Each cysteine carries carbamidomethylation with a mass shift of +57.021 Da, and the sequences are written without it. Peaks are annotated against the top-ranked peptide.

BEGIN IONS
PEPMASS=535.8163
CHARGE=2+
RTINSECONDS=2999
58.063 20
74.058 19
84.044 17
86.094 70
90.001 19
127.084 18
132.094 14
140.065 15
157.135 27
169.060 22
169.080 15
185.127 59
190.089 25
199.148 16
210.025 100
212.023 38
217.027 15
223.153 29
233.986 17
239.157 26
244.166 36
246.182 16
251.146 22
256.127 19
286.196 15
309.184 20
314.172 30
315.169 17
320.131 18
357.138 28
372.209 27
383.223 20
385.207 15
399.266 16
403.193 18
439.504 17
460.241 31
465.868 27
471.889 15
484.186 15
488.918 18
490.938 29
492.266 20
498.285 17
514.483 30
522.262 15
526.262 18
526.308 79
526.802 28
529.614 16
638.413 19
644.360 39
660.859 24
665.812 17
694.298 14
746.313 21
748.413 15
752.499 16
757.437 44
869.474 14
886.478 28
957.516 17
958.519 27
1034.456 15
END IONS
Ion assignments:
244.166 y2
460.241 y4
644.360 y6
757.437 y7
886.478 y8
957.516 y9
185.127 b2
314.172 b3
498.285 b5
869.474 y8-NH3
157.135 a2
526.802 prec-H2O++
385.207 internal AEIA
74.058 Imm-T
84.044 Imm-E-H2O
86.094 Imm-L/I
Candidate peptides:
  LAEIALTDPK, probability 0.90
Modifications: none | Elemental formula: C48H83N11O16 | Mass error: +15.0 ppm | Matched intensity: 31% | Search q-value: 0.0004

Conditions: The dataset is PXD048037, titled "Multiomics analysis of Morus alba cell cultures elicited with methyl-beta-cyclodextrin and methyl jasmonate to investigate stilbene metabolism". Taxonomy: Morus alba. Lyophilized cells washed, phenol protein extraction, methanol/ammonium acetate precipitation, trypsin digestion, C18 cleanup; Agilent 1290 UHPLC with AdvanceBio Peptide mapping column, 3-40% ACN gradient, 6550 iFunnel Q-TOF, Auto MS/MS top 20, label-free. Recorded for this sample: material: suspension culture cells; extract: total protein, phenol extraction, tryptic digest. Protease: trypsin. The instrument was 6550 iFunnel Q-TOF LC/MS, and the fragmentation method was CID.